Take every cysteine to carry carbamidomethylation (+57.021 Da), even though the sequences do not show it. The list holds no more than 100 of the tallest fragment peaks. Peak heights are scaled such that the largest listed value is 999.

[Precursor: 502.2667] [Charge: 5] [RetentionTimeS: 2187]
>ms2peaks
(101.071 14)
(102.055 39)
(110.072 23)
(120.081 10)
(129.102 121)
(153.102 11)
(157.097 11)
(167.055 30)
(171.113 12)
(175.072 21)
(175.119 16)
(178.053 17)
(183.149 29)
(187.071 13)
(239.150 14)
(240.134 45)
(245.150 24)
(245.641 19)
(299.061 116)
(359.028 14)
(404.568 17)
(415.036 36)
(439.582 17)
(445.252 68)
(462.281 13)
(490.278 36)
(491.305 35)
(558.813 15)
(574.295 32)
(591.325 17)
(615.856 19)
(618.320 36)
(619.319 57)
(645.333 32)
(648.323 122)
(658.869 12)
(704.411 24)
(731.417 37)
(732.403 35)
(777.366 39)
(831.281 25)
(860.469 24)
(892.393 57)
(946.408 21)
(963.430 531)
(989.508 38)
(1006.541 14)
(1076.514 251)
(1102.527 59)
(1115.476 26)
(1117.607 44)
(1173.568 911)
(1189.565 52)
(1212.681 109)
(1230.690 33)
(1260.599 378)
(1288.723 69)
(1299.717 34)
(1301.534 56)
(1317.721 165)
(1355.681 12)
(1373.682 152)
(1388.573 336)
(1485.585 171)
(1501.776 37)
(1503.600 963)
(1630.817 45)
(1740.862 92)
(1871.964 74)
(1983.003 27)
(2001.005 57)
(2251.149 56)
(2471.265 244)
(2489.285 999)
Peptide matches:
  QKLHELQEKLSPLGEEMRDRA (confidence 99%)
Modifications: none; Elemental formula: C106H179N33O35S; Precursor mass error: +0.4 ppm; Share of listed intensity explained: 47%; Bonds covered: 12 of 20; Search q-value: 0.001; From protein: Apolipoprotein A-I (APOA1, P02647); Observed mass: 2506.297 Da; Residues the ladder does not order: Q1-K2, L3-H4, L6-Q7, G14-E15, M17-A21
Explained peaks: a1+ 101.07; immonium E 102.06; immonium H 110.07; internal LG 171.11; internal GE 187.07; b2-H2O+ 239.15; b2-NH3+ 240.13; b4-H2O++ 245.15; b4-NH3++ 245.64; b4-NH3+ 490.28; b9-H2O++ 558.81; b5-NH3+ 619.32; y5+ 648.32; b11-H2O++ 658.87; b6-H2O+ 731.42; b6-NH3+ 732.40; y6+ 777.37; b7-NH3+ 860.47; y8-NH3+ 946.41; y8+ 963.43; b8-NH3+ 989.51; y9+ 1076.51; b9-NH3+ 1117.61; y10+ 1173.57; b10-NH3+ 1230.69; y11+ 1260.60; b11-NH3+ 1317.72; y12-H2O+ 1355.68; y12+ 1373.68; y13+ 1501.78; y14+ 1630.82; y15-H2O+ 1740.86; y16+ 1871.96; y17-H2O+ 1983.00; y17+ 2001.01; y19+ 2251.15

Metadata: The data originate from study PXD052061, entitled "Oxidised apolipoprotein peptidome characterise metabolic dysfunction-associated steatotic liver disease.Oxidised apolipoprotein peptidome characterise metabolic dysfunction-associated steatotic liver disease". The sample analysed here came from Homo sapiens. Sample details: material: serum. The peptides under study were measured in the absence of a protease digestion step. MS/MS acquired on Q Exactive.